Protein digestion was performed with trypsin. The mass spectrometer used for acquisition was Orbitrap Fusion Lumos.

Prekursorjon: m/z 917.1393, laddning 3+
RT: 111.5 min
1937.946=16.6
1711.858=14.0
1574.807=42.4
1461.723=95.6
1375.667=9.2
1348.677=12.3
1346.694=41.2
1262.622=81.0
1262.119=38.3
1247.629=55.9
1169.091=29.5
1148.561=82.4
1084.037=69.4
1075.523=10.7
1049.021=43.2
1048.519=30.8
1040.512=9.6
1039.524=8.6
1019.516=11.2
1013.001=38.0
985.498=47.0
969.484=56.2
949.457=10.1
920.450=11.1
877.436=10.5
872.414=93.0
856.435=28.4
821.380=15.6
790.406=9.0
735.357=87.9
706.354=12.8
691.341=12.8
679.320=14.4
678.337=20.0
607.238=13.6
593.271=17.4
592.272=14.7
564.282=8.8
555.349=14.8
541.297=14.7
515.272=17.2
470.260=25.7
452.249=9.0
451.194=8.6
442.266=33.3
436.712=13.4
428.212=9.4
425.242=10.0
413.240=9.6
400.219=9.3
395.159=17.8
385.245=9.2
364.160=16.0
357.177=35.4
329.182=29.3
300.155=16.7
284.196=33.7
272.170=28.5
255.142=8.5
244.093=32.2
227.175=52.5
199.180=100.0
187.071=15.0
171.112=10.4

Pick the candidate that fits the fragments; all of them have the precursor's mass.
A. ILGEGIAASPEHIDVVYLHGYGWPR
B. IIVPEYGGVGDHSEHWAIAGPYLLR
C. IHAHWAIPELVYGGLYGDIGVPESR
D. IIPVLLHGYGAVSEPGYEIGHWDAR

Answer: A

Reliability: high, 99%
Peak labels: [(199.18, "a2"), (1461.72, "y12"), (872.41, "y7"), (735.36, "y6"), (1148.56, "y9"), (1262.62, "y23^2 isotope"), (1084.04, "y19^2"), (969.48, "y16^2"), (1247.63, "y10"), (227.18, "b2"), (985.50, "y8"), (1049.02, "y18^2 isotope"), (1574.81, "y13"), (1346.69, "y11"), (1262.12, "y23^2"), (1013.00, "y17^2"), (357.18, "LGEG internal"), (284.20, "b3"), (442.27, "a5"), (244.09, "GEG internal"), (1048.52, "y18^2"), (1169.09, "y21^2"), (272.17, "y2"), (856.44, "y14^2"), (470.26, "b5"), (678.34, "y5"), (515.27, "y4"), (300.16, "LGE internal"), (1937.95, "y16"), (364.16, "PEH internal"), (187.07, "GE internal"), (592.27, "PEHID internal"), (1711.86, "y14"), (436.71, "y7^2"), (691.34, "PEHIDV internal"), (1075.52, "y19-NH3^2"), (171.11, "LG internal"), (413.24, "b4"), (385.25, "a4"), (452.25, "b5-H2O"), (451.19, "SPEH internal"), (255.14, "y2-NH3")]